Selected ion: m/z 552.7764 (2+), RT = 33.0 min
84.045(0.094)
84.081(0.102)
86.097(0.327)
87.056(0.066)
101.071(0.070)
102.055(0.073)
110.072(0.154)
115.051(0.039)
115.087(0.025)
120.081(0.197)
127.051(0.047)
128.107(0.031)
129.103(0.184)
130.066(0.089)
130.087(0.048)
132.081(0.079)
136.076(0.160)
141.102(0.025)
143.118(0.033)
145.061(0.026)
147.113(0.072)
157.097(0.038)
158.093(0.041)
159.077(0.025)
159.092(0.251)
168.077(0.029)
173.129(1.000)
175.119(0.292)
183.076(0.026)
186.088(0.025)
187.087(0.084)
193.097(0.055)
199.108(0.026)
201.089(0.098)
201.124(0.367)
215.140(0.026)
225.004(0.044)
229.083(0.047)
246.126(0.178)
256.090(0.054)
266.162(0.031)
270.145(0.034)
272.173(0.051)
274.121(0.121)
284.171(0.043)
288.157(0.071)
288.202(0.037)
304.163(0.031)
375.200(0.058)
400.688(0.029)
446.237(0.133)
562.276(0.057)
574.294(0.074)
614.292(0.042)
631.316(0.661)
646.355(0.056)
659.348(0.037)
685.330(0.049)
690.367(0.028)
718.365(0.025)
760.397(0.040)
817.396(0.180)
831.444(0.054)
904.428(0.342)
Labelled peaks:
84.045 immonium E-H2O
86.097 immonium L/I
101.071 immonium Q
102.055 immonium E
158.093 y1-NH3
159.092 immonium W
173.129 a2
175.119 y1
183.076 internal-AE-H2O
186.088 internal-GQ
201.089 internal-AE
201.124 b2
246.126 internal-SW-CO
270.145 b3-H2O
274.121 internal-SW
288.157 b3
304.163 y2
375.200 y3
400.688 y7-NH3²⁺
446.237 y4
574.294 y5
614.292 y6-NH3
631.316 y6
817.396 y7
904.428 y8
Assignment: SLSWGQAAER (0.99)
Error: +2.1 ppm | Bonds covered: 8 of 9 | Protein's organism: Streptomyces peucetius | Neutral mass: 1103.538 Da | Residues the ladder does not order: S1-L2

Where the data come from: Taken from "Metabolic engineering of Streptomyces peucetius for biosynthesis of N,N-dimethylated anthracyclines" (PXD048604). Sample from Streptomyces peucetius subsp. caesius. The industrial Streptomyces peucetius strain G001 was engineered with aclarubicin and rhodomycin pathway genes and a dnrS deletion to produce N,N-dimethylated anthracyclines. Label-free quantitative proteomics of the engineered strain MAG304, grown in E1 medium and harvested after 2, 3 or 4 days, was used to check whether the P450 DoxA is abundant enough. Proteins were cut into peptides with trypsin. The spectra come from Q Exactive HF, and fragmentation was by HCD.